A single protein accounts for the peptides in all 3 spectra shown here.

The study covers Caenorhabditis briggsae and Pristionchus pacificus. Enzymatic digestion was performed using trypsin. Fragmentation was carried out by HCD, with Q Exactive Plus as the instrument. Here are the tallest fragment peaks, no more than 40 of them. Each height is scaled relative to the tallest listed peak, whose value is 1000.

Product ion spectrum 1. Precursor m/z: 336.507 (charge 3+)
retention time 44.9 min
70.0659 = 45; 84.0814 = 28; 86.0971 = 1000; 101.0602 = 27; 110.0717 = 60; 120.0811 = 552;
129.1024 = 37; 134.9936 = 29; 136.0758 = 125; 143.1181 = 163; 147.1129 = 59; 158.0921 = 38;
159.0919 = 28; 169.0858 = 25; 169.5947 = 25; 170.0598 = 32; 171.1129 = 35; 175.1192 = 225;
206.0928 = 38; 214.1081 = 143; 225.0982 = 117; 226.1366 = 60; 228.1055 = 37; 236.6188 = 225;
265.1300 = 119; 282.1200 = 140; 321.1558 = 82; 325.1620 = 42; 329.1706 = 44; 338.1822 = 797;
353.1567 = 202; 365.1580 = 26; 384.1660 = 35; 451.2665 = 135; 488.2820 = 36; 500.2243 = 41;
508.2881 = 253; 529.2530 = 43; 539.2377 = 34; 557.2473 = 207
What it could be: {"SHGAFGLYR": 0.99}
Peak assignments: 86.0971 (imm(L/I)), 338.1822 (y(2)), 120.0811 (imm(F)), 508.2881 (y(4)), 175.1192 (y(1)), 557.2473 (b(6)), 353.1567 (b(4)), 143.1181 (int(GL-CO)), 282.1200 (b(3)), 451.2665 (y(3)), 136.0758 (imm(Y)), 225.0982 (b(2)), 321.1558 (y(2)-NH3), 110.0717 (imm(H)), 226.1366 (y(3)^2+), 529.2530 (a(6)), 325.1620 (a(4)), 500.2243 (b(5)), 158.0921 (y(1)-NH3), 171.1129 (int(GL)), 539.2377 (b(6)-H2O), 169.5947 (y(2)^2+)

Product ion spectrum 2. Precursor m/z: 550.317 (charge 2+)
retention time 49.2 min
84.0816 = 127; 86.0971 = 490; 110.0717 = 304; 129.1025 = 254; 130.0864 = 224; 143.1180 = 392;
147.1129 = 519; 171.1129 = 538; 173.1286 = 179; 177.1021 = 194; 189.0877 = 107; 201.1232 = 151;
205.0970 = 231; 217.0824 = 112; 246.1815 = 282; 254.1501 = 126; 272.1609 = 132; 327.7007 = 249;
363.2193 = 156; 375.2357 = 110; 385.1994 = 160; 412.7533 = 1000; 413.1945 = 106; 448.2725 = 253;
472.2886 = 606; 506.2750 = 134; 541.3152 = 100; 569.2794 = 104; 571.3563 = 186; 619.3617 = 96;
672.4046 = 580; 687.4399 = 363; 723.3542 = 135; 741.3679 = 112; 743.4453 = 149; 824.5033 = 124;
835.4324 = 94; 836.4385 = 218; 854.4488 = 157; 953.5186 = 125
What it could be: {"GFAHGVATIVK": 0.99}
Peak assignments: 412.7533 (y(8)^2+), 171.1129 (int(VA)), 147.1129 (y(1)), 86.0971 (imm(L/I)), 143.1180 (int(VA-CO)), 687.4399 (y(7)), 110.0717 (imm(H)), 246.1815 (y(2)), 129.1025 (y(1)-H2O), 448.2725 (y(9)^2+), 205.0970 (b(2)), 130.0864 (y(1)-NH3), 836.4385 (b(9)-H2O), 177.1021 (a(2)), 385.1994 (a(4)), 854.4488 (b(9)), 723.3542 (b(8)-H2O), 272.1609 (int(VAT)), 84.0816 (imm(K-NH3)), 254.1501 (int(VAT-H2O)), 953.5186 (b(10)), 824.5033 (y(8)), 741.3679 (b(8)), 413.1945 (b(4)), 569.2794 (b(6)), 541.3152 (precursor-H2O^2+)

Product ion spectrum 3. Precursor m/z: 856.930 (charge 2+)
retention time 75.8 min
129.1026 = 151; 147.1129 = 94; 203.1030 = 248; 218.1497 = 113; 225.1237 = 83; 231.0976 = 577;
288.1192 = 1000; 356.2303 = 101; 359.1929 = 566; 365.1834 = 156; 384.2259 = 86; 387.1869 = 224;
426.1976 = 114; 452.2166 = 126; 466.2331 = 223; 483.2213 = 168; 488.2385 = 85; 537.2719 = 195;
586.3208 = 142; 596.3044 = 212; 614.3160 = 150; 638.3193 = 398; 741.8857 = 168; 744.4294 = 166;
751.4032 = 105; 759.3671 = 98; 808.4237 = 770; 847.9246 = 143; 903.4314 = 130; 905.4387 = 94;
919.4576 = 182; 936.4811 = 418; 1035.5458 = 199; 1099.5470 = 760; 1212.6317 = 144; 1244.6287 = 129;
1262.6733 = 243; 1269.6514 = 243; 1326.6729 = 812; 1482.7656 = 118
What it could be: {"TEGVGGLYQGLTATM[+15.9949]AK": 0.99}
Peak assignments: 288.1192 (b(3)), 1326.6729 (y(13)), 808.4237 (y(8)), 1099.5470 (y(10)), 231.0976 (b(2)), 359.1929 (a(4)), 936.4811 (y(9)), 638.3193 (y(6)), 203.1030 (a(2)), 1269.6514 (y(12)), 1262.6733 (y(13)-CH4SO), 387.1869 (b(4)), 466.2331 (y(4)), 596.3044 (b(7)-H2O), 1035.5458 (y(10)-CH4SO), 537.2719 (y(5)), 919.4576 (y(9)-NH3), 483.2213 (b(6)-H2O), 741.8857 (y(15)^2+), 744.4294 (y(8)-CH4SO), 365.1834 (y(3)), 129.1026 (y(1)-H2O), 614.3160 (b(7)), 1212.6317 (y(11)), 847.9246 (precursor-H2O^2+), 586.3208 (a(7)), 1482.7656 (y(15)), 426.1976 (b(5)-H2O), 218.1497 (y(2)), 751.4032 (y(7)), 759.3671 (b(8)-H2O), 905.4387 (b(9)), 147.1129 (y(1))

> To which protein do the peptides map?
Citrate transport protein (WBGene00114954, A0A454XVN8, Pristionchus pacificus).

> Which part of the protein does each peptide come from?
SHGAFGLYR (78-86), GFAHGVATIVK (164-174), TEGVGGLYQGLTATMAK (175-191).

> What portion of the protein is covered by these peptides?
The coverage comes to 37 of 314 residues, or 12%.